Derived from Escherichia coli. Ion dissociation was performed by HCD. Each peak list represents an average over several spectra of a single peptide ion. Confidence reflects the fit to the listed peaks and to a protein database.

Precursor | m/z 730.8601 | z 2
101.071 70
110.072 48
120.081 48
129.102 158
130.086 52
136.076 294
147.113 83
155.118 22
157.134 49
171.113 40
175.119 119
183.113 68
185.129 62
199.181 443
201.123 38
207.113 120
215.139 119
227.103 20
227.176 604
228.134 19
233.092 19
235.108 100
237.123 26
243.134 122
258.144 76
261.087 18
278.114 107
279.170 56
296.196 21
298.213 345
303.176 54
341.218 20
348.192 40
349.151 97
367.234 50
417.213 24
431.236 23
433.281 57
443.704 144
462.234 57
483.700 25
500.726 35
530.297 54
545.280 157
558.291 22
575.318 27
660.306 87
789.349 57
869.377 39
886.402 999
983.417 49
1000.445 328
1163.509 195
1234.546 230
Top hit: ILAYNPEDNQGAR
Assignment confidence: firm
Other possibilities: nothing close
Chemical formula: C62H97N19O22
Matched intensity: 80%
Order not fixed by the main ion series: G11-A12
What each peak is: 101.07 = immonium Q, 136.08 = immonium Y, 157.13 = int. LA-CO, 175.12 = y1+, 185.13 = int. LA, 199.18 = a2+, 207.11 = int. AY-CO, 227.10 = int. PE, 227.18 = b2+, 235.11 = int. AY, 278.11 = int. YN, 298.21 = b3+, 303.18 = y3+, 348.19 = int. LAY, 349.15 = int. AYN, 431.24 = y4+, 443.70 = y8++, 462.23 = int. LAYN, 500.73 = y9++, 545.28 = y5+, 558.29 = b5-NH3+, 575.32 = b5+, 660.31 = y6+, 789.35 = y7+, 869.38 = y8-NH3+, 886.40 = y8+, 983.42 = y9-NH3+, 1000.45 = y9+, 1163.51 = y10+, 1234.55 = y11+